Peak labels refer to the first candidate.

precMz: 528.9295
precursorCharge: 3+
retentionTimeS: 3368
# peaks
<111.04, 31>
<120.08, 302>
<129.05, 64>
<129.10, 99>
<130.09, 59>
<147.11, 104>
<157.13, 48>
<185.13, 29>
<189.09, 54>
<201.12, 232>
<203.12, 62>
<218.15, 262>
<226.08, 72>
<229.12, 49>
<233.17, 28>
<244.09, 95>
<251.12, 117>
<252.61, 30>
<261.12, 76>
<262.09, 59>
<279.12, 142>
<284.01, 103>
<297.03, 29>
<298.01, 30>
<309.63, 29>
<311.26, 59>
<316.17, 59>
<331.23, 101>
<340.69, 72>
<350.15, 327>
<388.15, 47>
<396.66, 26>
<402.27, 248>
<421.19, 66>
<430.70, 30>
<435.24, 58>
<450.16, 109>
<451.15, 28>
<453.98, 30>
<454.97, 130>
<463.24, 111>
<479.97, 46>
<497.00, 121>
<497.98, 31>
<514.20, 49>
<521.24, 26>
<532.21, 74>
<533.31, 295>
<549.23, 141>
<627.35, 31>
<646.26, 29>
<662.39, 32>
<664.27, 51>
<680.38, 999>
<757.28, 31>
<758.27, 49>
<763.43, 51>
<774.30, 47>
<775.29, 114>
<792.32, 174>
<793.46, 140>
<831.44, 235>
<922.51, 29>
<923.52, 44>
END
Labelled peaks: 120.08 [F immonium], 129.10 [y1-H2O], 130.09 [y1-NH3], 147.11 [y1], 157.13 [int AI-CO], 185.13 [int AI], 189.09 [b2], 201.12 [y2-NH3], 218.15 [y2], 226.08 [int NE-H2O], 244.09 [int NE], 251.12 [int FM-CO], 262.09 [int M[Oxidation]N], 279.12 [int FM], 316.17 [int MAI], 331.23 [y3], 340.69 [y6 2+], 350.15 [int FMA], 402.27 [y4], 450.16 [b4], 463.24 [int IFMA], 521.24 [a5], 532.21 [b5-NH3], 533.31 [y5], 549.23 [b5], 646.26 [b6-NH3], 680.38 [y6], 775.29 [b7-NH3], 792.32 [b7], 793.46 [y7], 922.51 [y8]
Putative peptide: TSM[Oxidation]NVNEIFMAIAK
Est. probability: 99%
Mods: oxidation on M3
Calculated monoisotopic mass: 1583.7688 Da
Matched intensity: 72%
From protein: Ras-related protein Rab-5A (RAB5A, P20339)
Location: 166-179
Stretches of unproven order: T1-S2, M3-N4

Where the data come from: The analysed material came from Homo sapiens. enzyme=trypsin. Frag. method: HCD.